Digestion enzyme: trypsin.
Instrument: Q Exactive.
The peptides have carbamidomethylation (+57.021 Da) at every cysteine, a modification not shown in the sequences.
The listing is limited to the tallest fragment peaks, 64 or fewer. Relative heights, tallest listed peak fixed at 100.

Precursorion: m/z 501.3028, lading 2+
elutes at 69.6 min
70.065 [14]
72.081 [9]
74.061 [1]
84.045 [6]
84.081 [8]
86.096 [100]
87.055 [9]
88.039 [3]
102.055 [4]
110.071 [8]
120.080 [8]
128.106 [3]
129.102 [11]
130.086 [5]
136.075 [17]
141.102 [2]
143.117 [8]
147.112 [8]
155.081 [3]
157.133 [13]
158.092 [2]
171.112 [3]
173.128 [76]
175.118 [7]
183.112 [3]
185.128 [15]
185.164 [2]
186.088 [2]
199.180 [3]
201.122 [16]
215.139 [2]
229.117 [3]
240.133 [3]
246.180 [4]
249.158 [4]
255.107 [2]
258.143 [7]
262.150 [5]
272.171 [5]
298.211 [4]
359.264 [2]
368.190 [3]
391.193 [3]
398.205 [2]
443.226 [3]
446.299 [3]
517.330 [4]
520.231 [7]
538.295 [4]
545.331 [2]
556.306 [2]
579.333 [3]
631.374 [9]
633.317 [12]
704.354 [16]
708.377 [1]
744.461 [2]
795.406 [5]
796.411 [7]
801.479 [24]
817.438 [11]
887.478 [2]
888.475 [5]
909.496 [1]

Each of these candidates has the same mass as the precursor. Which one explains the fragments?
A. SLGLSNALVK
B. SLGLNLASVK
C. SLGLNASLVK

The answer is C. Compare the matched b and y ions: 8 for A, 8 for B and 11 for C.

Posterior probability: 99%
Peak identities:
V immonium 72.081
K-NH3 immonium 84.081
L/I immonium 86.096
N immonium 87.055
y1-H2O 129.102
y1-NH3 130.086
LG-CO internal 143.117
y1 147.112
NA-CO internal 158.092
LG internal 171.112
a2 173.128
b2-H2O 183.112
NA internal 186.088
b2 201.122
b3-H2O 240.133
y2 246.180
b3 258.143
y3 359.264
y4 446.299
y5 517.330
b6-H2O 538.295
b6 556.306
y6 631.374
y7 744.461
y8 801.479